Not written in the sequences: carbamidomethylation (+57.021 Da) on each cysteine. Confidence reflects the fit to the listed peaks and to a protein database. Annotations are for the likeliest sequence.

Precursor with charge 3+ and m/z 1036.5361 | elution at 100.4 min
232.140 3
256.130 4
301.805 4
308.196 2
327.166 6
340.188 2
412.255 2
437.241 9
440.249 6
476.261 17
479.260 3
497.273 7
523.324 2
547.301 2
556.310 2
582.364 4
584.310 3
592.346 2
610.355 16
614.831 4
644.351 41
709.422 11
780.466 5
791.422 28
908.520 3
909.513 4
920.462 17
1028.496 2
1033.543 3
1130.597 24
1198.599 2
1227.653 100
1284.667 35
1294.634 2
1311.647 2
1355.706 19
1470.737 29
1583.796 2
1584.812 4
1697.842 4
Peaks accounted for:
232.140 y2 +GR
476.261 y4 +PF
547.301 y5 +A
644.351 y6 +P
791.422 y7 +F
920.462 y8 +E
1033.543 y9 +I
1130.597 y10 +P
1227.653 y11 +P
1284.667 y12 +G
1355.706 y13 +A
1470.737 y14 +D
1583.796 y15 +I
1697.842 y16 +N
256.130 b3 +SPA
327.166 b4 +A
440.249 b5 +L
497.273 b6 +G
610.355 b7 +I
709.422 b8 +V
780.466 b9 +A
908.520 b10 +Q
1311.647 b15
479.260 b6-H2O
592.346 b7-H2O
1294.634 b15-NH3
412.255 a5
582.364 a7
308.196 internal-PPI
340.188 internal-PIE
437.241 internal-PPIE
523.324 internal-PAALGI
584.310 internal-PPIEF
1584.812 y15 isotope
Call: SPAALGIVAQSSN[Deamidated]GGVNIDAGPPIEFPAPFGR
Estimated probability: 75%
Competing matches: SPAALGIVAQSSNGGVNIDAGPPIEFPAPFGR isolated at M+1, probability 20%
Taxon: Sordaria macrospora | Neutral mass: 3106.586 Da

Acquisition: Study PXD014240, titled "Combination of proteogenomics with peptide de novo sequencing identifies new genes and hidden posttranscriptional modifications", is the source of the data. The biological material was derived from Sordaria macrospora. Recorded for this sample: strain: R19027 (wild type); genotype: wild type; genome: PRJNA391581; material: mycelium; time: 7 days; medium: BMM liquid medium; method: trypsin digestion, pH 8. The proteins had been digested by trypsin.